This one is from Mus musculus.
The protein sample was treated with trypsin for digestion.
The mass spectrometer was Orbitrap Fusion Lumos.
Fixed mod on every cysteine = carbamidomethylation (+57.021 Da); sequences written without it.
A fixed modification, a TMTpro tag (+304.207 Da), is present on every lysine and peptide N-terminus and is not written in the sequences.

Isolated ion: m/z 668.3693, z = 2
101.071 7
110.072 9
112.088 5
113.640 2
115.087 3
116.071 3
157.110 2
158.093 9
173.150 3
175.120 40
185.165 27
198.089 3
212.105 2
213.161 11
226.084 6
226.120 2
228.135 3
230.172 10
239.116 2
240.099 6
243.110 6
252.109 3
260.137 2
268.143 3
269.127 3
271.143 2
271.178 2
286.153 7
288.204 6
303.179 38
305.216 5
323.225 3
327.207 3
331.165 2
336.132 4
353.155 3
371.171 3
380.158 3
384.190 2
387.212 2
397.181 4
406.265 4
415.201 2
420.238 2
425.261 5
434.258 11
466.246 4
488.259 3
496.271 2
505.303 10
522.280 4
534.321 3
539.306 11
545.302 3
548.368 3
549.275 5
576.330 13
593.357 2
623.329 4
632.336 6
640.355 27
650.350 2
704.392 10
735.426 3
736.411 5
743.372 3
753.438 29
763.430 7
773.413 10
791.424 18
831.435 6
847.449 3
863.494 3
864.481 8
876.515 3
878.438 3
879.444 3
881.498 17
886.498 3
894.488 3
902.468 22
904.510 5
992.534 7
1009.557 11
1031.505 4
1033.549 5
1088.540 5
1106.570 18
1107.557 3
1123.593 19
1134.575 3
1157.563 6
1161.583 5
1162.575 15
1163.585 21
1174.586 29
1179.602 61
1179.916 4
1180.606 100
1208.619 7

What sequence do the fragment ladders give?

Precursor (2+) at m/z 668.3693: neutral mass 1334.724 Da.

Beginning at water plus a proton (19.018), read the y ions from the C-terminus:
y1 175.120: +156.102 = R
y2 303.179: +128.059 = Q
y4 545.302: +242.123 = a gap, perhaps E + L/I
y5 632.336: +87.034 = S
y7 831.435: +199.099 = a gap, perhaps A + Q
y8 902.468: +71.033 = A
Step from the last y ion to MH+: 433.26 = E with the terminal +304.21

b ions: N-terminus first, starting mass one proton (1.007):
b1 434.258: +433.251 = E with the terminal +304.21
b3 576.330: +142.072 = tentatively A + A
b4 704.392: +128.062 = Q
b5 791.424: +87.032 = S
b6 904.510: +113.086 = L/I
b7 1033.549: +129.039 = E
Delta (MH+ - H2O - last b): 284.17 = a gap, perhaps Q + R

b 576.330 plus y 831.435 differs from the neutral mass plus two protons by 71.03 = A

Match = EAAQSIEQR, mass (calc.) = 1334.711 Da. Note that the steps do not separate L from I.

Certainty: 99%
Fragment annotation:
y(1): 175.120
y(2): 303.179
y(8): 902.468
b(5): 791.424
b(3): 576.330
b(1): 434.258
b(5)-18: 773.413
b(4): 704.392
y(1)-17: 158.093
a(5): 763.430
y(2)-17: 286.153
imm(Q): 101.071
y(7): 831.435
y(5): 632.336
cleaved tag: 305.216
imm(R-17): 112.088
b(7): 1033.549
b(6): 904.510
a(1): 406.265
y(6)-17: 743.372
y(4): 545.302
a(6): 876.515
b(6)-18: 886.498
y(1)-18: 157.110
internal-AAQ: 271.143